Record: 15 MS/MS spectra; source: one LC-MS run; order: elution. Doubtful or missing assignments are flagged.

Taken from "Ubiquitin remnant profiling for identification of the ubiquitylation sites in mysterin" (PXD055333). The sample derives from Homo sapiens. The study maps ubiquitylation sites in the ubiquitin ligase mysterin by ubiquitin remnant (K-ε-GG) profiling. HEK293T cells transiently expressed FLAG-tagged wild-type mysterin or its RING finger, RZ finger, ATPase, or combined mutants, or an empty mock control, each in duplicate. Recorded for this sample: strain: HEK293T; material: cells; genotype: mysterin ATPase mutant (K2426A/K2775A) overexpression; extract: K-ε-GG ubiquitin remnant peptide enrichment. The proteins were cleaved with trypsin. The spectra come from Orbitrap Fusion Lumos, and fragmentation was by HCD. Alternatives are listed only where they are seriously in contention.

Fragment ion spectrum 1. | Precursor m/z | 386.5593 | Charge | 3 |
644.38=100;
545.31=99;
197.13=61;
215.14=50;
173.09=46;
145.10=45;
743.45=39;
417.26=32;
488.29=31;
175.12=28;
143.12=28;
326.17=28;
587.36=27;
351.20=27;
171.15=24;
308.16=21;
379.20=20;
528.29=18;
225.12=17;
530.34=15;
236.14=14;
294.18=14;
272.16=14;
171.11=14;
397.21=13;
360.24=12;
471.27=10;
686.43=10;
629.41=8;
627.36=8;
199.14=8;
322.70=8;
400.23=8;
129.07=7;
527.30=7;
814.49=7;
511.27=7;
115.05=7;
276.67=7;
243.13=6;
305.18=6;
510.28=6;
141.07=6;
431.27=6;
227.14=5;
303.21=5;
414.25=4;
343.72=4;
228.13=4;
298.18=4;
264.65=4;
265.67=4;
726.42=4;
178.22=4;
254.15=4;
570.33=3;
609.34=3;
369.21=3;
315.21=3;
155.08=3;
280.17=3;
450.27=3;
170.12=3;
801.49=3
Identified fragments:
| m/z | ion |
|---|---|
| 143.12 | int(AV-CO) |
| 145.10 | int(TA-CO) |
| 155.08 | int(TA-H2O) |
| 171.11 | int(AV) |
| 171.15 | int(VV-CO) |
| 173.09 | int(TA) |
| 175.12 | y1 |
| 199.14 | int(VV) |
| 215.14 | a2 |
| 225.12 | b2-H2O |
| 228.13 | int(VQ) |
| 243.13 | b2 |
| 254.15 | int(TAV-H2O) |
| 264.65 | y3-NH3 2+ |
| 272.16 | int(TAV) |
| 322.70 | y4 2+ |
| 326.17 | b3-H2O |
| 397.21 | b4-H2O |
| 400.23 | y2-NH3 |
| 417.26 | y2 |
| 527.30 | y3-H2O |
| 528.29 | y3-NH3 |
| 545.31 | y3 |
| 627.36 | y4-NH3 |
| 644.38 | y4 |
| 726.42 | y5-NH3 |
| 743.45 | y5 |
| 814.49 | y6 |
Candidate: ELTAVVQK[GG]R [0.99]
Modified residues: a diglycine remnant of ubiquitin on K8 | Precursor error: -0.3 ppm | Cleavages seen: 7 of 8 | Protein match: Small ribosomal subunit protein uS3 (RPS3, P23396)

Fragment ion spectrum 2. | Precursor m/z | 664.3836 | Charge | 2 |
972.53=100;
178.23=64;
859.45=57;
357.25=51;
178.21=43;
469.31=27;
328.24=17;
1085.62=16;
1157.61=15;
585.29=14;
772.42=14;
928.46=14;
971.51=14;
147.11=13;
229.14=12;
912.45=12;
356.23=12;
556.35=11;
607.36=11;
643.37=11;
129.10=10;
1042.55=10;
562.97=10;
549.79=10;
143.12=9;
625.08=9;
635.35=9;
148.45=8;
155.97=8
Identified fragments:
| m/z | ion |
|---|---|
| 129.10 | y1-H2O |
| 147.11 | y1 |
| 328.24 | a2 |
| 356.23 | b2 |
| 357.25 | y3 |
| 469.31 | b3 |
| 556.35 | b4 |
| 643.37 | y6 |
| 772.42 | b6 |
| 859.45 | y8 |
| 971.51 | b8 |
| 972.53 | y9 |
| 1085.62 | y10 |
Candidate: K[GG]LLSESAQPLK [0.99]
Modified residues: a diglycine remnant of ubiquitin on K1 | Precursor error: +1.5 ppm | Cleavages seen: 8 of 10 | Protein match: Thioredoxin-related transmembrane protein 1 (TMX1, Q9H3N1)

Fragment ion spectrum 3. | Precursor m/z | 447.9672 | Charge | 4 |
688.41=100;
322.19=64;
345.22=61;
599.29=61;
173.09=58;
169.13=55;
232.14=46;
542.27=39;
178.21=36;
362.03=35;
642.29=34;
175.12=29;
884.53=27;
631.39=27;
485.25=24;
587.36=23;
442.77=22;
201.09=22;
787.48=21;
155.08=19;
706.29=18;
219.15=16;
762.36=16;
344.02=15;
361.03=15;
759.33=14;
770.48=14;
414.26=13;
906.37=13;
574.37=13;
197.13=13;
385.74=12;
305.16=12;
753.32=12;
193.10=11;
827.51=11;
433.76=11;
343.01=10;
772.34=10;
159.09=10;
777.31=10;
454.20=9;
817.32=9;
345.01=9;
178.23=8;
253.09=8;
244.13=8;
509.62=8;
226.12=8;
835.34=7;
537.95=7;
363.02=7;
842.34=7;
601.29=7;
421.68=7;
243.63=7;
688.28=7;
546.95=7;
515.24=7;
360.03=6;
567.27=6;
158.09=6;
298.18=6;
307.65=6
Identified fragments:
| m/z | ion |
|---|---|
| 158.09 | y1-NH3 |
| 175.12 | y1 |
| 219.15 | a2 |
| 305.16 | y2-NH3 |
| 322.19 | y2 |
| 485.25 | y3 |
| 542.27 | y4 |
| 599.29 | y5 |
| 762.36 | y6 |
Candidate: VFDHK[GG]QGTYGGYFR [0.90]
Modified residues: a diglycine remnant of ubiquitin on K5 | Precursor error: +1.0 ppm | Cleavages seen: 6 of 13

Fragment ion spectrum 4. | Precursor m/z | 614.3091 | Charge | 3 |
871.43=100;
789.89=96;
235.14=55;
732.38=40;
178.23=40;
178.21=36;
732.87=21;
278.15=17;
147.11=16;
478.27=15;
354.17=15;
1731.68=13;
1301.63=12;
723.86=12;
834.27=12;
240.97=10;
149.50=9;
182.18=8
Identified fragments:
| m/z | ion |
|---|---|
| 147.11 | y1 |
| 235.14 | a2 |
| 278.15 | y2 |
| 478.27 | y4 |
| 723.86 | y11-NH3 2+ |
| 732.38 | y11 2+ |
| 789.89 | y12 2+ |
| 871.43 | y13 2+ |
Candidate: VYDERK[GG]EESISLMK [0.90]
Modified residues: a diglycine remnant of ubiquitin on K6 | Precursor error: +1.0 ppm | Cleavages seen: 6 of 13 | Protein match: Structural maintenance of chromosomes protein 3 (SMC3, Q9UQE7)

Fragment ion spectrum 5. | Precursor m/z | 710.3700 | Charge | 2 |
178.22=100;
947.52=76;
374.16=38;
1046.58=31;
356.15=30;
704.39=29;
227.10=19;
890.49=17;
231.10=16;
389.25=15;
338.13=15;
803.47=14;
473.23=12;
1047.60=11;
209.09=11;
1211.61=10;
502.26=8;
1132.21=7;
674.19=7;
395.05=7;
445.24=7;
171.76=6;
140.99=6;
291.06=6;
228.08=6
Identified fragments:
| m/z | ion |
|---|---|
| 227.10 | b2-H2O |
| 231.10 | int(TE) |
| 356.15 | b3-H2O |
| 374.16 | b3 |
| 389.25 | y2 |
| 473.23 | b4 |
| 704.39 | y5 |
| 803.47 | y6 |
| 890.49 | y7 |
| 947.52 | y8 |
| 1046.58 | y9 |
Candidate: [Acetyl]-TTEVGSVSEVK[GG]K [0.85] or [Acetyl]-TTEVGSVSEVKK[GG] [0.10]
Too few site-determining ions to place the modification firmly.
Modified residues: acetylation on the N-terminus and a diglycine remnant of ubiquitin on K11 | Precursor error: +0.1 ppm | Cleavages seen: 6 of 11 | Protein match: Band 4.1-like protein 2 (EPB41L2, O43491)

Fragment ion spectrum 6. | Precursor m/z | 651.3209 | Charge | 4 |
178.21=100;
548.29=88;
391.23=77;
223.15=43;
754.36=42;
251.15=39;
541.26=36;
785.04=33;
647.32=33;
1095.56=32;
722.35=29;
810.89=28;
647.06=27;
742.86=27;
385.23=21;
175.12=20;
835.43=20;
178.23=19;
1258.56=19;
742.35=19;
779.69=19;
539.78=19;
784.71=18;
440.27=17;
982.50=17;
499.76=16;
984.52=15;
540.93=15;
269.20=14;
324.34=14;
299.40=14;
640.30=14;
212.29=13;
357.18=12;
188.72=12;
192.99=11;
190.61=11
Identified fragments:
| m/z | ion |
|---|---|
| 175.12 | y1 |
| 223.15 | a2 |
| 251.15 | b2 |
| 357.18 | int(LNE) |
| 385.23 | y5 2+ |
| 440.27 | y3 |
| 499.76 | y7 2+ |
| 540.93 | y12 3+ |
| 548.29 | y8 2+ |
| 640.30 | b10 2+ |
| 647.06 | p-NH3 4+ |
| 647.32 | p-NH3 4+ iso1 |
| 722.35 | b6 |
| 742.35 | y11 2+ |
| 754.36 | b12 2+ |
| 784.71 | y18 3+ |
| 785.04 | y18 3+ iso1 |
| 810.89 | y12 2+ |
| 835.43 | b7 |
| 982.50 | b8 |
| 1095.56 | y8 |
Candidate: HLNEIDLFHC[Carbamidomethyl]IDPNDSK[GG]HKR [0.95]
Modified residues: carbamidomethylation on C10 and a diglycine remnant of ubiquitin on K17 | Precursor error: +1.5 ppm | Cleavages seen: 11 of 19 | Protein match: Prostaglandin E synthase 3 (PTGES3, Q15185)

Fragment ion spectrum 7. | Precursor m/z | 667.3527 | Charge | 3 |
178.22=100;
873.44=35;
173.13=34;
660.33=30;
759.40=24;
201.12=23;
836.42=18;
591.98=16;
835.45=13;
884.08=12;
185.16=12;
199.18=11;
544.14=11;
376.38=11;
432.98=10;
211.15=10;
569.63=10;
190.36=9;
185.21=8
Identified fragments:
| m/z | ion |
|---|---|
| 173.13 | a2 |
| 201.12 | b2 |
| 660.33 | y5 |
| 759.40 | y6 |
| 873.44 | y7 |
Candidate: SLLSQK[GG]ENINVLDQER [0.90]
Modified residues: a diglycine remnant of ubiquitin on K6 | Precursor error: +1.4 ppm | Cleavages seen: 4 of 15 | Protein match: Serine/threonine-protein phosphatase 6 regulatory ankyrin repeat subunit C (ANKRD52, Q8NB46)

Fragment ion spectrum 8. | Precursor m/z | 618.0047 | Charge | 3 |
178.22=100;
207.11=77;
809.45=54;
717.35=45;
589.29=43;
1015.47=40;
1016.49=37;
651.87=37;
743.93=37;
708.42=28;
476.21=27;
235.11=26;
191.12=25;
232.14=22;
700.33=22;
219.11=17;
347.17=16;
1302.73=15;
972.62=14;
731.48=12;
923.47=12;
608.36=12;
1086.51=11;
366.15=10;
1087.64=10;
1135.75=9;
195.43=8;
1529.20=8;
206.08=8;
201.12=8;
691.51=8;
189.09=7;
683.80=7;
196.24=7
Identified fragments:
| m/z | ion |
|---|---|
| 201.12 | int(LS) |
| 207.11 | a2 |
| 235.11 | b2 |
| 366.15 | b3 |
| 608.36 | y9 2+ |
| 651.87 | y10 2+ |
| 708.42 | y11 2+ |
| 731.48 | y5 |
| 743.93 | y12 2+ |
| 809.45 | y13 2+ |
| 972.62 | y7 |
| 1087.64 | y8 |
| 1302.73 | y10 |
Candidate: SFMALSQDIQKTIK[GG]K [0.55] or SFMALSQDIQK[GG]TIKK [0.45]
Too few site-determining ions to place the modification firmly.
Protein match: Caprin-1 (CAPRIN1, Q14444)

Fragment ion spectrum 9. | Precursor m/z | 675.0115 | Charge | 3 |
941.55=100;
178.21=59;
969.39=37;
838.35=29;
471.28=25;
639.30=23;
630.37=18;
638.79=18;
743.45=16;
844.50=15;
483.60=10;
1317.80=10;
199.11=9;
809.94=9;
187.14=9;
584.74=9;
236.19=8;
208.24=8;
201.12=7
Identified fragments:
| m/z | ion |
|---|---|
| 199.11 | int(PT) |
| 471.28 | y8 2+ |
| 630.37 | y5 |
| 743.45 | y6 |
| 838.35 | b8 |
| 844.50 | y7 |
| 941.55 | y8 |
| 969.39 | b9 |
Candidate: GHGEWAEAMLPTLGK[GG]VGR [0.90]
Modified residues: a diglycine remnant of ubiquitin on K15 | Precursor error: +1.1 ppm | Cleavages seen: 6 of 17 | Protein match: E3 ubiquitin-protein ligase MIB1 (MIB1, Q86YT6)

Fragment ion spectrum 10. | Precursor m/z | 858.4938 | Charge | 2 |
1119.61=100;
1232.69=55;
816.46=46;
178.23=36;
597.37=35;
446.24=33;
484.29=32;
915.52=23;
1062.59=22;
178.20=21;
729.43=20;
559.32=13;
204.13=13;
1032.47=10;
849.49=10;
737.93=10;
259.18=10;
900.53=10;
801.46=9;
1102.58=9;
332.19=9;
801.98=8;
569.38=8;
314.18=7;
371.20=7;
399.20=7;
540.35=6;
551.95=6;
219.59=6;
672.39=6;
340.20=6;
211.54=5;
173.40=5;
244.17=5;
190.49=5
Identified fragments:
| m/z | ion |
|---|---|
| 204.13 | y2 |
| 314.18 | y3-H2O |
| 332.19 | y3 |
| 371.20 | int(GAK[GG]) |
| 446.24 | y4 |
| 484.29 | b4 |
| 559.32 | y5 |
| 569.38 | a5 |
| 597.37 | b5 |
| 672.39 | y6 |
| 729.43 | y7 |
| 737.93 | y13 2+ |
| 801.46 | b7 |
| 816.46 | y8 |
| 849.49 | p-H2O 2+ |
| 900.53 | b8 |
| 915.52 | y9 |
| 1062.59 | y10 |
| 1102.58 | y11-NH3 |
| 1119.61 | y11 |
| 1232.69 | y12 |
Candidate: LGAK[GG]LGFVSGLINQGK [0.99]
Modified residues: a diglycine remnant of ubiquitin on K4 | Precursor error: +0.0 ppm | Cleavages seen: 12 of 15 | Protein match: V-type proton ATPase 116 kDa subunit a 2 (ATP6V0A2, Q9Y487)

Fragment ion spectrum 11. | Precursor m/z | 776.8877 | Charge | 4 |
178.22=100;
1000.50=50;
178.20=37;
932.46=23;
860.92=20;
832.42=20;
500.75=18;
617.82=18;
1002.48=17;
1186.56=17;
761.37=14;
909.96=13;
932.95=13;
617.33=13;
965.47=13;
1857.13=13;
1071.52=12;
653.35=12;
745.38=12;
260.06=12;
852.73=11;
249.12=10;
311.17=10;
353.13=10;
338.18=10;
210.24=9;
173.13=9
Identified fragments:
| m/z | ion |
|---|---|
| 173.13 | a2 |
| 311.17 | b3-H2O |
| 338.18 | y3-NH3 |
| 500.75 | y9 2+ |
| 761.37 | y6 |
| 832.42 | y7 |
| 965.47 | y16-NH3 2+ |
| 1000.50 | y9 |
| 1186.56 | y11 |
Candidate: LSQQLC[Carbamidomethyl]DVTLQVK[GG]YQDAPAAQFMAHK [0.60]

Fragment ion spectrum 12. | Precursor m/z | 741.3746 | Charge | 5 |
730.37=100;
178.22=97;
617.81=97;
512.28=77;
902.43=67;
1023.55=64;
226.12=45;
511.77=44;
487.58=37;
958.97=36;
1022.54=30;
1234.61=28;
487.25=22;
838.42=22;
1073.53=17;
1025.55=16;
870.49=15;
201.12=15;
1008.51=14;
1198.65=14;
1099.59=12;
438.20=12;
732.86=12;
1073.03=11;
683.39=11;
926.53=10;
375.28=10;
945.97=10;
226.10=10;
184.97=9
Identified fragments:
| m/z | ion |
|---|---|
| 226.12 | int(PQ) |
| 438.20 | int(PQPD) |
| 487.25 | y13 3+ |
| 487.58 | y13 3+ iso1 |
| 511.77 | y9 2+ |
| 617.81 | y11 2+ |
| 683.39 | y6 |
| 730.37 | y13 2+ |
| 902.43 | b14 2+ |
| 958.97 | b15 2+ |
| 1008.51 | b16 2+ |
| 1022.54 | y9 |
| 1073.03 | b17 2+ |
| 1073.53 | b17 2+ iso1 |
| 1234.61 | y11 |
Candidate: RPPLK[GG]EFFVDDSEEIVEVPQPDPNQPKPEGR [0.90]
Modified residues: a diglycine remnant of ubiquitin on K5 | Precursor error: +1.1 ppm | Cleavages seen: 8 of 30 | Protein match: Disco-interacting protein 2 homolog B (DIP2B, Q9P265)

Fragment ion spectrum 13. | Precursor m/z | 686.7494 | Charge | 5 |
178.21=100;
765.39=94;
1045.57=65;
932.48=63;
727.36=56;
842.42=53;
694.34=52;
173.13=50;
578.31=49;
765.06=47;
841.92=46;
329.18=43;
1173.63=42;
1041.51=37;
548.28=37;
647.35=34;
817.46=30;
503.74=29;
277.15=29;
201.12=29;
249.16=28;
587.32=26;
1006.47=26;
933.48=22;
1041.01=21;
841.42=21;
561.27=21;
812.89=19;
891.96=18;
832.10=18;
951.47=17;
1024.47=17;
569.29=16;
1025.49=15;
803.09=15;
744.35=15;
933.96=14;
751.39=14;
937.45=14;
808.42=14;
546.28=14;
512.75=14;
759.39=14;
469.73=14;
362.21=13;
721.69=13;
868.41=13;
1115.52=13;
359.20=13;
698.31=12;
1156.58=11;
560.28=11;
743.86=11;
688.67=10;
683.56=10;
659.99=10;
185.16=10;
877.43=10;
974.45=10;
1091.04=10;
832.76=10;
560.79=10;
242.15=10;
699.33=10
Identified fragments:
| m/z | ion |
|---|---|
| 329.18 | int(SQL) |
| 359.20 | y3 |
| 503.74 | b10-H2O 2+ |
| 512.75 | b10 2+ |
| 560.28 | b11-H2O 2+ |
| 561.27 | y5 |
| 569.29 | b11 2+ |
| 694.34 | y18 3+ |
| 698.31 | y6 |
| 727.36 | y19 3+ |
| 744.35 | y13 2+ |
| 751.39 | b7 |
| 765.06 | y20 3+ |
| 765.39 | y20 3+ iso1 |
| 808.42 | b8 |
| 812.89 | y14 2+ |
| 868.41 | y15-NH3 2+ |
| 933.48 | y16 2+ |
| 937.45 | b9 |
| 974.45 | y8 |
| 1006.47 | b10-H2O |
| 1024.47 | b10 |
| 1041.01 | y18 2+ |
| 1041.51 | y18 2+ iso1 |
Candidate: HK[GG]LGGGSGESILVSQLQHGLTLEFEHSDSPR [0.90]
Modified residues: a diglycine remnant of ubiquitin on K2 | Precursor error: +1.0 ppm | Cleavages seen: 14 of 30 | Protein match: Integrator complex subunit 2 (INTS2, Q9H0H0)

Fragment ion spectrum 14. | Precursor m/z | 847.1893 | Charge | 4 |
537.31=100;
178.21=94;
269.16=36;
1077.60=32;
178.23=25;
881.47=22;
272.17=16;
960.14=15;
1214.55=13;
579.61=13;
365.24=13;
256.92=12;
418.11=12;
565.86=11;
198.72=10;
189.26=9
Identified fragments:
| m/z | ion |
|---|---|
| 269.16 | y5 2+ |
| 272.17 | y2 |
| 537.31 | y5 |
| 1077.60 | b11 |
Candidate: K[GG]PAAGLSAAPVPTAPAAGAPLMDFGNDFVPPAPR [0.60]

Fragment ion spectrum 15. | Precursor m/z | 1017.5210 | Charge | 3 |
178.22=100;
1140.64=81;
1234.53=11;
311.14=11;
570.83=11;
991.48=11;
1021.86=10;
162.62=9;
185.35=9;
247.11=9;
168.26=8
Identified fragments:
| m/z | ion |
|---|---|
| 311.14 | b2 |
| 570.83 | y10 2+ |
| 1140.64 | y10 |
Candidate: YFLDNLDK[GG]LGEPDYIPSQQDILLAR [0.60]